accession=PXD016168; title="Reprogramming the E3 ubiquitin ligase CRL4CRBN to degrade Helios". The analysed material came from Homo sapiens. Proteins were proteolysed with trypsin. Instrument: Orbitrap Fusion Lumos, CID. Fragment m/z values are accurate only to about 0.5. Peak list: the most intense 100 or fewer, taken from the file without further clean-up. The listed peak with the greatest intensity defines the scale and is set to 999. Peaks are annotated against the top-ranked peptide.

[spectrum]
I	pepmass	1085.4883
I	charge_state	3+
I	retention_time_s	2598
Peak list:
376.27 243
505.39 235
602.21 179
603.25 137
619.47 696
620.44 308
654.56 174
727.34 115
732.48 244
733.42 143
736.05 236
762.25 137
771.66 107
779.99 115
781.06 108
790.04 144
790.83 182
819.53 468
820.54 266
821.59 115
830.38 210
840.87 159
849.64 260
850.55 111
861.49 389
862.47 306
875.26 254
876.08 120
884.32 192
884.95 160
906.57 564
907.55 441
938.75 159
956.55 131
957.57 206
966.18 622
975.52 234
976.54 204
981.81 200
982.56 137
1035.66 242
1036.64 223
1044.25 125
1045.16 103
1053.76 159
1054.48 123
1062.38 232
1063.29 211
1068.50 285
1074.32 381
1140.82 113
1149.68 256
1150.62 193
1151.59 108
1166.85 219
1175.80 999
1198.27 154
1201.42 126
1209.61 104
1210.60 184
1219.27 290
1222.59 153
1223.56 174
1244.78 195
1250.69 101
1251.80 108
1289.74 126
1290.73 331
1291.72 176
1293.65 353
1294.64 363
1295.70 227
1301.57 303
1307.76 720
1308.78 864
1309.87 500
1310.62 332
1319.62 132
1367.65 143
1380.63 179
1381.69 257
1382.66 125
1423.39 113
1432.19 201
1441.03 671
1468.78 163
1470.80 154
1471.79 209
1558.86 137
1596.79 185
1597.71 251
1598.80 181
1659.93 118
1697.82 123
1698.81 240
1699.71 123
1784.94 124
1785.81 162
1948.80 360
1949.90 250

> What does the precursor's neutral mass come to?
Evaluating 3 × (m/z − 1.00728) gives 3253.443 Da.

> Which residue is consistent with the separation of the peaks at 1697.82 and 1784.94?
Subtraction gives 87.12, which matches the residue mass of serine (S) (87.03).

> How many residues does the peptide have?
Its length is 25 residues.

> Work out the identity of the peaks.
376.27 is y1, 505.39 is y2, 619.47 is y3, 732.48 is y4, 819.53 is y5, 906.57 is y6, 1035.66 is y7, 1149.68 is y8, 1250.69 is y9, 1307.76 is y10, 654.56 is y10^2+, 1470.80 is y11, 736.05 is y11^2+, 981.81 is y16^2+, 1140.82 is y19^2+, 861.49 is b5, 975.52 is b6, 1222.59 is b8, 1293.65 is b9, 1380.63 is b10, 1596.79 is b12, 1697.82 is b13, 849.64 is b13^2+, 1784.94 is b14, 1053.76 is b17^2+, 1289.74 is y10-18, 1290.73 is y10-17, 957.57 is b6-18, 790.04 is b12-18^2+, 1209.61 is b20-18^2+, 620.44 is y3 isotope, 733.42 is y4 isotope, 820.54 is y5 isotope, 1150.62 is y8 isotope, 1291.72 is y10-17 isotope, 1785.81 is b14 isotope

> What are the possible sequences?
(+229.16)-DQEC(+57.02)VNSC(+57.02)ASSETSYGTNESSLNEK(+229.16)
Match confidence: 99%
Close rivals: -

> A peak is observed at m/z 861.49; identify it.
That's b5 at m/z 861.49, in other words the first 5 residues (DQECV), charge 1+.

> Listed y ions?
y1, y2, y3, y4, y5, y6, y7, y8, y9, y10, y11, y16 and y19.

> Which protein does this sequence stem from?
Zinc finger FYVE domain-containing protein 16 (ZFYVE16, Q7Z3T8), residues 59 to 83.